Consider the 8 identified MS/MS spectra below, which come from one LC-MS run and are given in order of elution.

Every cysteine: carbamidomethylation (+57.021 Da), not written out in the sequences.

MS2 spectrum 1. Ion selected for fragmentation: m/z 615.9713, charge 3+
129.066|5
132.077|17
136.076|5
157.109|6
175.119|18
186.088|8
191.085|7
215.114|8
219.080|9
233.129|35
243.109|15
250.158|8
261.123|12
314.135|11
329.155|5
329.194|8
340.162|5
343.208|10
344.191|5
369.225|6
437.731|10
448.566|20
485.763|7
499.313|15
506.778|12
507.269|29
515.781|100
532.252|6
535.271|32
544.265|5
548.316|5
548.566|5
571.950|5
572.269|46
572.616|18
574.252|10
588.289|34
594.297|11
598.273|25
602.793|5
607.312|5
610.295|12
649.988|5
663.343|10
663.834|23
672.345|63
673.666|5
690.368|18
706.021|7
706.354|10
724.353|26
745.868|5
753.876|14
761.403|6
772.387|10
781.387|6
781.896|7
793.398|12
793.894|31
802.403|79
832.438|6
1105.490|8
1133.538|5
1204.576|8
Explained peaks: {"175.119": "y1", "343.208": "y3", "499.313": "y4", "250.158": "y4²⁺", "515.781": "y8²⁺", "672.345": "y11²⁺", "753.876": "y12²⁺", "802.403": "y13²⁺", "535.271": "y13³⁺", "243.109": "b3", "340.162": "b4", "157.109": "y1-H2O", "506.778": "y8-H2O²⁺", "507.269": "y8-NH3²⁺", "663.343": "y11-H2O²⁺", "663.834": "y11-NH3²⁺", "793.398": "y13-H2O²⁺", "793.894": "y13-NH3²⁺", "215.114": "a3", "610.295": "precursor-NH3³⁺", "186.088": "internal GQ", "233.129": "internal PY-CO", "261.123": "internal PY", "314.135": "internal PTD", "532.252": "internal DPYR", "574.252": "internal PYPTD", "136.076": "immonium Y"}
Interpretation: GGQPYPTDPYRDRPAR [90%]
Probable second peptide in the scan: M[Oxidation]AAGQAVADDAAAPHSPPR, charge 3, m/z 616.96; its peaks: b2 219.080, y3 369.225, y6 690.368, y7 761.403, y8 832.438, y11 1133.538, y12 1204.576

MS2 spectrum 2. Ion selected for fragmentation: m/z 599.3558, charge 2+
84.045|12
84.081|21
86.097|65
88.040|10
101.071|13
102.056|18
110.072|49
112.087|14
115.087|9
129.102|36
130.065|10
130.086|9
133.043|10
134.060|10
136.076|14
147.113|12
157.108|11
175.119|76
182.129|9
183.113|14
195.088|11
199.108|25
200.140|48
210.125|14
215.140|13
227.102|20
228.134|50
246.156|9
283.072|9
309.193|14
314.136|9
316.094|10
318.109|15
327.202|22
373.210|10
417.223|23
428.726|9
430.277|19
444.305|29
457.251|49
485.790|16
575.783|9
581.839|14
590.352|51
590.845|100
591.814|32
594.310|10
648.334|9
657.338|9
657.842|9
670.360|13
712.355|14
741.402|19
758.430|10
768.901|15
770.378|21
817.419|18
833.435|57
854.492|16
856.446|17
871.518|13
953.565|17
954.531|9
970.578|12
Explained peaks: {"175.119": "y1", "444.305": "y3", "758.430": "y7", "871.518": "y8", "970.578": "y9", "485.790": "y9²⁺", "228.134": "b2", "327.202": "b3", "157.108": "y1-H2O", "670.360": "y6-NH3", "741.402": "y7-NH3", "854.492": "y8-NH3", "953.565": "y9-NH3", "210.125": "b2-H2O", "309.193": "b3-H2O", "101.071": "a1", "200.140": "a2", "590.352": "precursor-H2O²⁺", "590.845": "precursor-NH3²⁺", "84.045": "immonium Q-NH3", "86.097": "immonium L/I", "88.040": "immonium D", "112.087": "immonium R-NH3"}
Interpretation: QVVLAAGDRLR [99%]

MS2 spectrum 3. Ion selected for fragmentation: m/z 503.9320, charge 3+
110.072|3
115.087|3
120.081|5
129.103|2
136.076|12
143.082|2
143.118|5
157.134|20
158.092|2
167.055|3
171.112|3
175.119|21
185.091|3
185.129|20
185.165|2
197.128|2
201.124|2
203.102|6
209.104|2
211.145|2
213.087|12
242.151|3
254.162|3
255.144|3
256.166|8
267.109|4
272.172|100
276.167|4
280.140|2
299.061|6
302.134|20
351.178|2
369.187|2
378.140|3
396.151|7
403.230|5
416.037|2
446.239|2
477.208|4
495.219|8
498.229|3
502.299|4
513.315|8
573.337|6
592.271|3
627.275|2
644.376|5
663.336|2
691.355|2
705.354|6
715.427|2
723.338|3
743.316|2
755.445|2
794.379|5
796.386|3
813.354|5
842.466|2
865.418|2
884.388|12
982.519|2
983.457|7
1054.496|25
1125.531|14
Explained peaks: {"175.119": "y1", "403.230": "y3", "502.299": "y4", "573.337": "y5", "644.376": "y6", "143.082": "b2", "280.140": "b3", "351.178": "b4", "723.338": "b8", "794.379": "b9", "865.418": "b10", "158.092": "y1-NH3", "115.087": "a2", "110.072": "immonium H"}
Interpretation: AAHAIDSGAAAAVLDR at M+1 [90%]

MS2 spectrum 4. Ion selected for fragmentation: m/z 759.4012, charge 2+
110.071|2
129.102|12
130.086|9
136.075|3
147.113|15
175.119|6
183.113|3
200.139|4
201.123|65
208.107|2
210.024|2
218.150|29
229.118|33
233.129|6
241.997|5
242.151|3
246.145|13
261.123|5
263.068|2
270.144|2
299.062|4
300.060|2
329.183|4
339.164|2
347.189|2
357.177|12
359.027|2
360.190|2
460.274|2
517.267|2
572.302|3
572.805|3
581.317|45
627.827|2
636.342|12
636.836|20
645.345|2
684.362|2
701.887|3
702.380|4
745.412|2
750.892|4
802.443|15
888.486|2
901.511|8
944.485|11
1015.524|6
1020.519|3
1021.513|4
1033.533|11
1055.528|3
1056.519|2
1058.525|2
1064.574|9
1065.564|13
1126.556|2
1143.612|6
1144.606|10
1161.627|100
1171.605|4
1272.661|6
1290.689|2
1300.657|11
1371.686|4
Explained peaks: {"147.113": "y1", "218.150": "y2", "347.189": "y3", "460.274": "y4", "802.443": "y7", "901.511": "y8", "1064.574": "y9", "1161.627": "y10", "581.317": "y10²⁺", "645.345": "y11²⁺", "701.887": "y12²⁺", "229.118": "b2", "357.177": "b3", "1058.525": "b9", "1171.605": "b10", "1300.657": "b11", "1371.686": "b12", "129.102": "y1-H2O", "130.086": "y1-NH3", "200.139": "y2-H2O", "1143.612": "y10-H2O", "1144.606": "y10-NH3", "572.805": "y10-NH3²⁺", "1272.661": "y11-NH3", "636.342": "y11-H2O²⁺", "636.836": "y11-NH3²⁺", "339.164": "b3-H2O", "201.123": "a2", "329.183": "a3", "750.892": "precursor-NH3²⁺", "233.129": "internal PY-CO", "242.151": "internal LQ", "261.123": "internal PY", "360.190": "internal PYV", "136.075": "immonium Y"}
Interpretation: DLQPYVGRELEAK [99%]

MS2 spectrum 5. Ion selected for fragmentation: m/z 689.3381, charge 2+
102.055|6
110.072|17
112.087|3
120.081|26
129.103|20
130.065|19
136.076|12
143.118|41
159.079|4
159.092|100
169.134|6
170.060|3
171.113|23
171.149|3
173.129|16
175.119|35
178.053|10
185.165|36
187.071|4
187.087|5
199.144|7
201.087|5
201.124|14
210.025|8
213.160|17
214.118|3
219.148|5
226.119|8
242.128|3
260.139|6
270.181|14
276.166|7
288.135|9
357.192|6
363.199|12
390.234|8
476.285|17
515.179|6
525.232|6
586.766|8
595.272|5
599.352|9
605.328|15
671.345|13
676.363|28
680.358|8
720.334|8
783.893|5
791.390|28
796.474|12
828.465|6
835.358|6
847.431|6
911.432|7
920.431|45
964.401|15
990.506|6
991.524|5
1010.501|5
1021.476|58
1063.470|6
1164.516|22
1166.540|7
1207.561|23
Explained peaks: {"175.119": "y1", "276.166": "y2", "363.199": "y3", "476.285": "y4", "605.328": "y5", "676.363": "y6", "791.390": "y7", "920.431": "y8", "1021.476": "y9", "1207.561": "y10", "171.113": "b2", "357.192": "b3", "143.118": "a2", "173.129": "internal LS-CO", "187.071": "internal DA", "201.087": "internal AE", "201.124": "internal LS", "260.139": "internal WT-CO", "288.135": "internal WT", "102.055": "immonium E", "112.087": "immonium R-NH3", "159.092": "immonium W"}
Interpretation: AVWTEDAELSTR [99%]
Probable second peptide in the scan: IVTVEDEEWTR, charge 2, m/z 688.84; its peaks: b2 213.160, y5 720.334, y6 835.358, y7 964.401, y8 1063.470, y9 1164.516

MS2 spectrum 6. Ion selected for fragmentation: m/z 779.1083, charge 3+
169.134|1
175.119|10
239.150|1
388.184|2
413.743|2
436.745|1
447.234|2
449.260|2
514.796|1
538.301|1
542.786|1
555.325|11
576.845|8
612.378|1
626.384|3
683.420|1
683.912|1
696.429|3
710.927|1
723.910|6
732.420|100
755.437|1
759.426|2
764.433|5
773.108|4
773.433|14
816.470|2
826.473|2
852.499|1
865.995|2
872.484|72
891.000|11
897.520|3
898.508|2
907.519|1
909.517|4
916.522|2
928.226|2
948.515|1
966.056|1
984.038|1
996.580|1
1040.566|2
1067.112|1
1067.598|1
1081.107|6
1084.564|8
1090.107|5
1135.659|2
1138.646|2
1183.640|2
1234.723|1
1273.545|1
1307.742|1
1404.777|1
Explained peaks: {"175.119": "y1", "872.484": "y8", "436.745": "y8²⁺", "1084.564": "y10", "542.786": "y10²⁺", "1183.640": "y11", "891.000": "y17²⁺", "948.515": "y18²⁺", "984.038": "y19²⁺", "1040.566": "y20²⁺", "1090.107": "y21²⁺", "555.325": "b5", "755.437": "b7", "826.473": "b8", "413.743": "b8²⁺", "897.520": "b9", "449.260": "b9²⁺", "996.580": "b10", "576.845": "b11²⁺", "626.384": "b12²⁺", "732.420": "b14²⁺", "816.470": "b16²⁺", "865.995": "b17²⁺", "916.522": "b18²⁺", "966.056": "b19²⁺", "1081.107": "b21²⁺", "388.184": "y3-NH3", "239.150": "b2-NH3", "538.301": "b5-NH3", "1135.659": "b11-NH3", "1234.723": "b12-NH3", "723.910": "b14-NH3²⁺", "907.519": "b18-H2O²⁺", "773.108": "precursor-H2O³⁺", "773.433": "precursor-NH3³⁺"}
Interpretation: RVLADTVAAVRVPDPAVTVTER [99%]

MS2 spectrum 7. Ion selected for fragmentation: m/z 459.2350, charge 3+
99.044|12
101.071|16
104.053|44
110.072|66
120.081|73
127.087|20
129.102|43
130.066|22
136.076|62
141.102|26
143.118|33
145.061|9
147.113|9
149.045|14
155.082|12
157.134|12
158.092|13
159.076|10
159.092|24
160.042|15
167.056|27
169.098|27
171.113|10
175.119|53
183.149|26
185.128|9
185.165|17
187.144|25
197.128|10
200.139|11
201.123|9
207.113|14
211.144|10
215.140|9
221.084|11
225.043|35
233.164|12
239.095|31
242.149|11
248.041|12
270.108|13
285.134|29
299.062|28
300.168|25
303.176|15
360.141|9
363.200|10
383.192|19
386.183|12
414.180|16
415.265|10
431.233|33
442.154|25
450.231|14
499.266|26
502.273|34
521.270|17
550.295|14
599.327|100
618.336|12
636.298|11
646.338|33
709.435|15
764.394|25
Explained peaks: {"175.119": "y1", "303.176": "y3", "431.233": "y4", "502.273": "y5", "599.327": "y6", "300.168": "y6²⁺", "285.134": "b2", "386.183": "b3", "499.266": "b4", "646.338": "b5", "158.092": "y1-NH3", "618.336": "a5", "101.071": "immonium Q", "104.053": "immonium M", "110.072": "immonium H", "120.081": "immonium F"}
Interpretation: HFTLFMPAQAGR [99%]
Probable second peptide in the scan: IFPAVDVDASSTR, charge 3, m/z 459.91; its peaks: y3 363.200, y4 450.231, y5 521.270, y6 636.298

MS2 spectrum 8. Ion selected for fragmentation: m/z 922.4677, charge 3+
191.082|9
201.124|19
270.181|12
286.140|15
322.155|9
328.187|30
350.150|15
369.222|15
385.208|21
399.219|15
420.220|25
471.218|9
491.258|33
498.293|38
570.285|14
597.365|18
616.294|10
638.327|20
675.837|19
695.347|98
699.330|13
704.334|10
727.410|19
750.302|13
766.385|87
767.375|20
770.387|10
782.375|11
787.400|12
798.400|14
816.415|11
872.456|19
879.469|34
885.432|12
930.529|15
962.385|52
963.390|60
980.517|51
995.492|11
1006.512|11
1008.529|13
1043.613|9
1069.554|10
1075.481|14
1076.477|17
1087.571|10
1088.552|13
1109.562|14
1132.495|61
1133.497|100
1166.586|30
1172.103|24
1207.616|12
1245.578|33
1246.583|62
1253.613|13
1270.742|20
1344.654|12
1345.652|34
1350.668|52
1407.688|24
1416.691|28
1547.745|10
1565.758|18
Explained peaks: {"420.220": "y4", "491.258": "y5", "638.327": "y6", "695.347": "y7", "766.385": "y8", "879.469": "y9", "980.517": "y10", "1109.562": "y11", "1166.586": "y12", "1253.613": "y13", "1350.668": "y14", "675.837": "y14²⁺", "1407.688": "y15", "1565.758": "y17", "201.124": "b2", "816.415": "b9", "1087.571": "b12", "1547.745": "y17-H2O", "471.218": "b6-H2O", "570.285": "b7-H2O", "699.330": "b8-H2O", "798.400": "b9-H2O", "885.432": "b10-H2O", "1069.554": "b12-H2O", "286.140": "internal GVE", "328.187": "internal VEV", "385.208": "internal GVEV"}
Interpretation: SLSGSGVEVSIALGTGPSGETLAGFAGSTR [99%]

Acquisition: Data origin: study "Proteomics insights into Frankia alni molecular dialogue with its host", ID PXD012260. Sample from Frankia alni ACN14a. Digestion: trypsin. The experiment used Q Exactive as its mass spectrometer.